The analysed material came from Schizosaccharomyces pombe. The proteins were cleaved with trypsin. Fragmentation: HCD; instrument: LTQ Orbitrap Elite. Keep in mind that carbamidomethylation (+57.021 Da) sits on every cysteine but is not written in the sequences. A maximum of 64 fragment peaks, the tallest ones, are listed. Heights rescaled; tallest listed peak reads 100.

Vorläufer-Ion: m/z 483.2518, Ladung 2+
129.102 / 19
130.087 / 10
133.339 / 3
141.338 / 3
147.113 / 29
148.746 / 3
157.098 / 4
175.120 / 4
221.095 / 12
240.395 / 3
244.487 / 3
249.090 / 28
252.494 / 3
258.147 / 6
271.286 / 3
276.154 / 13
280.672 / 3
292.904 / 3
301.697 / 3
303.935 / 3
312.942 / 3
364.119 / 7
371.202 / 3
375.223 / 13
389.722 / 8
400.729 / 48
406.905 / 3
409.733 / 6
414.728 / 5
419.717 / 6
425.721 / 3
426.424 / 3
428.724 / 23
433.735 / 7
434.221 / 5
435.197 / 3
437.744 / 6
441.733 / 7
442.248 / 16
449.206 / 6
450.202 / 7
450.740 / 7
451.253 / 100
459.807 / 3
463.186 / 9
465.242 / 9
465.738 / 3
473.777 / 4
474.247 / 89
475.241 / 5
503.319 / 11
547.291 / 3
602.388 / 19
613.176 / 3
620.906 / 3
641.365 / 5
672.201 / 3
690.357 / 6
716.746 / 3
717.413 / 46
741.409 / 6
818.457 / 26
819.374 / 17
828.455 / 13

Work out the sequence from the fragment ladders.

Precursor m/z 483.2518, charge 2+, neutral mass 964.489 Da.

y series, read from the C-terminus, beginning at water plus a proton (19.018):
y1 147.113: +128.095 = K
y2 276.154: +129.041 = E
y3 375.223: +99.069 = V
y4 503.319: +128.096 = K
y5 602.388: +99.069 = V
y6 717.413: +115.025 = D
y7 818.457: +101.044 = T
From the final y ion to the full peptide (MH+): 147.04 = M(+15.99)

Reading the b ions from the N-terminus, with a proton (1.007) as the start:
b2 249.090: +248.083 = a mass that would fit M(+15.99) + T
b3 364.119: +115.029 = D
b4 463.186: +99.067 = V
b6 690.357: +227.171 = a mass that would fit K + V
Step from the last b ion to MH+ less water: 257.13 = a mass that would fit A + W, or E + K

Spectrum assigned to M(+15.99)TDVKVEK (calc. 964.490 Da).

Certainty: secure, 99%
Ions assigned: 147.113 y1; 276.154 y2; 375.223 y3; 503.319 y4; 602.388 y5; 301.697 y5^2; 717.413 y6; 818.457 y7; 409.733 y7^2; 249.090 b2; 364.119 b3; 463.186 b4; 690.357 b6; 129.102 y1-18; 130.087 y1-17; 258.147 y2-18; 400.729 y7-18^2; 221.095 a2; 451.253 precursor-64^2; 474.247 precursor-18^2